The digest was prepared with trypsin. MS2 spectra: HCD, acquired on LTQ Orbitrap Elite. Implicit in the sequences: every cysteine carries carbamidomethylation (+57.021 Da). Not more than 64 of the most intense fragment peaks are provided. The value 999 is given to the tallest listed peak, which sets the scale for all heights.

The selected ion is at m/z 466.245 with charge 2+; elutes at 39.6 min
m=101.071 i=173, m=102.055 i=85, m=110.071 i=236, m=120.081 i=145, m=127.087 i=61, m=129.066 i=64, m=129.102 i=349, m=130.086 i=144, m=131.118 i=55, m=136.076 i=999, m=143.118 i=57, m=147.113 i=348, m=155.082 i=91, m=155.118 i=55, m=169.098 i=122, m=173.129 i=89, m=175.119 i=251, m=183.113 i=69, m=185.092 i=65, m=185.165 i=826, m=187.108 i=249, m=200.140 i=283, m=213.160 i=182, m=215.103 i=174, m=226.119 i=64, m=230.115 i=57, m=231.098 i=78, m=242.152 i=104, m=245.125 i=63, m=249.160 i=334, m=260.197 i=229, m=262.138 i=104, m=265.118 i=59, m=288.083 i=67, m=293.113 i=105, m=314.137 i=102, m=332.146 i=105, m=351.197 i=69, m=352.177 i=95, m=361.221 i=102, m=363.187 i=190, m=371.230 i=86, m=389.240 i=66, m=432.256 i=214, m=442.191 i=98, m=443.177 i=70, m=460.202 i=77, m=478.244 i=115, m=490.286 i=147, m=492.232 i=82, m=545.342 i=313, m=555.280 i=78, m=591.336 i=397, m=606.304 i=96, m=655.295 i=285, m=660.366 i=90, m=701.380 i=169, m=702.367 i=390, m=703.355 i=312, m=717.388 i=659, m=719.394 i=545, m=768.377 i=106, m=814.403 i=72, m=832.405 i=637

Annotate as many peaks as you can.
175.119 -> y_1 +R, 361.221 -> y_3 +VS, 432.256 -> y_4 +A, 545.342 -> y_5 +L, 660.366 -> y_6 +D, 717.388 -> y_7 +G, 215.103 -> b_2 +VD, 245.125 -> y_2-NH3, 814.403 -> y_8-H2O, 187.108 -> a_2, 288.083 -> int(DGD), 371.230 -> int(LAVS)

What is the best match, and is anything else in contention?
VDGDLAVSR [firm, 99%]